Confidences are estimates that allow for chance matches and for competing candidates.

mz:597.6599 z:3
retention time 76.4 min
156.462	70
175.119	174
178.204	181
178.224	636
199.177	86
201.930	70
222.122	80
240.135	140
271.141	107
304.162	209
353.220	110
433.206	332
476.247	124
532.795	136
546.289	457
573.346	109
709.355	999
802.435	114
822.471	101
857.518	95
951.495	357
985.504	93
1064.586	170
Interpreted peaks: y1+ +R 175.119, y2+ +E 304.162, y3+ +E 433.206, y4+ +I 546.289, y5+ +Y 709.355, y6+ +K(gg) 951.495, y6++ 476.247, y7+ +L 1064.586, y7++ 532.795, b2-H2O+ 240.135, b3-H2O+ 353.220, b7-H2O+ 822.471
Leading candidate: EKINELLK(gg)YIEER
Confidence: firm
Chemical formula: C79H131N21O26
Intensity explained: 67%
Bond coverage: 7 of 12
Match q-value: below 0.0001
Source protein: Structural maintenance of chromosomes protein 3 (SMC3, Q9UQE7)
Position in protein: 187-199
Taxon: Homo sapiens
Measured neutral mass: 1789.958 Da

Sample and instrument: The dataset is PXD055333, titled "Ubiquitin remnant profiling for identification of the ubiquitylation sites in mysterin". Taxonomy: Homo sapiens. Experimental condition: strain: HEK293T; material: cells; extract: K-ε-GG ubiquitin remnant peptide enrichment. The peptides come from proteins digested with trypsin. MS/MS on Orbitrap Fusion Lumos, fragmentation by HCD.